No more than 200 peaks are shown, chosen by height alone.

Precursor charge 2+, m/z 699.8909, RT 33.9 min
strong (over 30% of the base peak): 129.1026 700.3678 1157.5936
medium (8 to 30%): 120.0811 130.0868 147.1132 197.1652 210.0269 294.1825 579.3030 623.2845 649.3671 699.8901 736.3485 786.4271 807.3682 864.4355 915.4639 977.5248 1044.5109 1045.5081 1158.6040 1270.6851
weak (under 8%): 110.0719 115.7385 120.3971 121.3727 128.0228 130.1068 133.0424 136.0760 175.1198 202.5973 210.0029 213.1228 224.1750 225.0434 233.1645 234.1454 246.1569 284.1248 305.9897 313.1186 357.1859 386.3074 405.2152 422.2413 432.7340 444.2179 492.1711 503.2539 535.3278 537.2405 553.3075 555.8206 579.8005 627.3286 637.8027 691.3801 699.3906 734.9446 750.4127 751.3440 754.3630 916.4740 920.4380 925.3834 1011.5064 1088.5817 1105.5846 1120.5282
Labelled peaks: immonium H = 110.0719; immonium F = 120.0811; y1-H2O = 129.1026; y1-NH3 = 130.0868; y1-H2O M+1 = 130.1068; y1 = 147.1132; b2-H2O = 224.1750; y2 = 294.1825; y3-NH3 = 405.2152; y3 = 422.2413; b7 2+ = 432.7340; y4 = 535.3278; b9 2+ = 553.3075; y9 2+ = 579.3030; y9 2+ M+1 = 579.8005; y10-NH3 2+ = 627.3286; y5 = 649.3671; precursor-NH3 2+ = 691.3801; precursor 2+ = 699.8901; b6 = 750.4127; y6 = 786.4271; y7 = 915.4639; y7 M+1 = 916.4740; y8 = 1044.5109; y8 M+1 = 1045.5081; b9-NH3 = 1088.5817; y9 = 1157.5936; y9 M+1 = 1158.6040; y10 = 1270.6851
Possible identities:
#1 KIIEEHNLQFK 99%
Mods: none | Formula: C64H103N17O18 | Error: +0.4 ppm | Matched intensity: 57% | Bond coverage: 10 of 10 | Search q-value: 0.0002 | Organism: Clostridioides difficile | Observed mass: 1397.767 Da

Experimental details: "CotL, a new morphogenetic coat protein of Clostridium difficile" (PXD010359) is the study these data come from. The sample was sourced from Clostridioides difficile 630. Sample conditions: strain: 630; material: spores; extract: total spore proteins, urea 8 M. The enzyme used for digestion was trypsin. Acquired on Q Exactive HF with HCD.